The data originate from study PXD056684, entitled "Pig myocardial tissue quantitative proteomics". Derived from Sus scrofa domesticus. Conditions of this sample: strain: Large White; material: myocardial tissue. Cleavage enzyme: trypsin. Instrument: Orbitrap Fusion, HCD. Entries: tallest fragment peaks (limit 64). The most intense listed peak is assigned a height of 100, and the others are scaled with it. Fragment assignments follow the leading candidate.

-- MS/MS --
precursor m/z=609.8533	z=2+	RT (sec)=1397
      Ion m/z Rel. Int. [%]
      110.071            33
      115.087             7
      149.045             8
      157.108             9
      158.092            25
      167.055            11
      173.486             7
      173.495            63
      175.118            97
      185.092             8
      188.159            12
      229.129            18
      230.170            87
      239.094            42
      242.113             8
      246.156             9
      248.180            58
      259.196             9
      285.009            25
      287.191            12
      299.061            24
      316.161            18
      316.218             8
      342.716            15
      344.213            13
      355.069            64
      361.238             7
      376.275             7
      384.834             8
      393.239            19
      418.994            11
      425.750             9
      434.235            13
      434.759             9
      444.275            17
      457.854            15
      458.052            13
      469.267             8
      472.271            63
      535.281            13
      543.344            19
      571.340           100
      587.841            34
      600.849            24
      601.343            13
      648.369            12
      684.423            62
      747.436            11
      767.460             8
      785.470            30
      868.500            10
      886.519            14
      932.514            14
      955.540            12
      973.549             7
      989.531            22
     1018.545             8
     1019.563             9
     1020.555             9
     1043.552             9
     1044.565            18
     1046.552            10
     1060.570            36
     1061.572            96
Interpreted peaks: 175.118 is y1 | 246.156 is y2 | 434.235 is y4 | 535.281 is y5 | 648.369 is y6 | 747.436 is y7 | 932.514 is y9 | 287.191 is b1 | 344.213 is b2 | 472.271 is b3 | 571.340 is b4 | 684.423 is b5 | 785.470 is b6 | 886.519 is b7 | 973.549 is b8 | 157.108 is y1-H2O | 158.092 is y1-NH3 | 229.129 is y2-NH3 | 316.161 is y3-NH3 | 767.460 is b6-H2O | 868.500 is b7-H2O | 955.540 is b8-H2O | 259.196 is a1 | 316.218 is a2 | 444.275 is a3 | 543.344 is a4 | 600.849 is p-H2O++ | 601.343 is p-NH3++ | 230.170 is cleaved tag
Assignment: [TMT6plex]-GGQVITTSAR
Probability correct: 0.99
Formula: C48[13C]4H92N15[15N]O17
Calculated mass: 1217.6931 Da
Intensity explained: 50%
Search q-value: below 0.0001
Residues the ladder does not order: none